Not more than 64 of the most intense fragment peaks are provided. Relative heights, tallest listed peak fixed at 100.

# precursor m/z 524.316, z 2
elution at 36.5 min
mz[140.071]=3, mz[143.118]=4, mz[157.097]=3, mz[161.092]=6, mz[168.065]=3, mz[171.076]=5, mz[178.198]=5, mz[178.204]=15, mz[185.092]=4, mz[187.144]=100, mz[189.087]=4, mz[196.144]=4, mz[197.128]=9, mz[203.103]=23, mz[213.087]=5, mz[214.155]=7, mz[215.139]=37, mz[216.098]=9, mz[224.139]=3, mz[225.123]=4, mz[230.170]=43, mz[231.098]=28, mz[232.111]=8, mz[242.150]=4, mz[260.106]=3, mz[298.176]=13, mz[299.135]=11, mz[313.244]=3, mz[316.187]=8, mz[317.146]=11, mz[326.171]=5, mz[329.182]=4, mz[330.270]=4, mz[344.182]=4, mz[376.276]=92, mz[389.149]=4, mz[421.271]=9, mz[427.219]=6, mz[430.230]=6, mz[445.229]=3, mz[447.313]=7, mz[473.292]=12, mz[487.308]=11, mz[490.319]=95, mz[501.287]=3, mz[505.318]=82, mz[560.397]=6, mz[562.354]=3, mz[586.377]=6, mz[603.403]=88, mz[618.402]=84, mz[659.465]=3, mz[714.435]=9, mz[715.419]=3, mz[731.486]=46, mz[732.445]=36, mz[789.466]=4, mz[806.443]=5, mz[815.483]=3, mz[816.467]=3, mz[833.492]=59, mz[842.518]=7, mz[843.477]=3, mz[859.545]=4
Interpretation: TSQLLEK(+229.16) (98%)
Share of listed intensity explained: 38%
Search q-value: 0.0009
Protein: Dynactin subunit 1 (Dctn1, O08788)
Protein positions: 1155-1161
Species: Mus musculus
Observed mass: 1046.617 Da
Fragment annotation: 376.276 y1, 618.402 y3, 505.318 y2, 731.486 y4, 230.170 whole tag, 299.135 b3-H2O, 487.308 y2-H2O, 317.146 b3, 421.271 y5-H2O(2+), 842.518 y5-NH3, 430.230 b4, 161.092 a2, 171.076 b2-H2O, 189.087 b2, 859.545 y5, 329.182 int(SQL)

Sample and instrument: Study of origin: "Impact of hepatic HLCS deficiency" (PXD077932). Organism of origin: Mus musculus. Experimental condition: run type: fraction series; material: liver; genotype: Hlcs floxed; time: 24 h fasted; tmt mix: eGFP-injected control and iCre-injected Hlcs liver knockout; fraction: 20. Protein cleavage by trypsin. Run on Orbitrap Fusion Lumos, fragmented with HCD.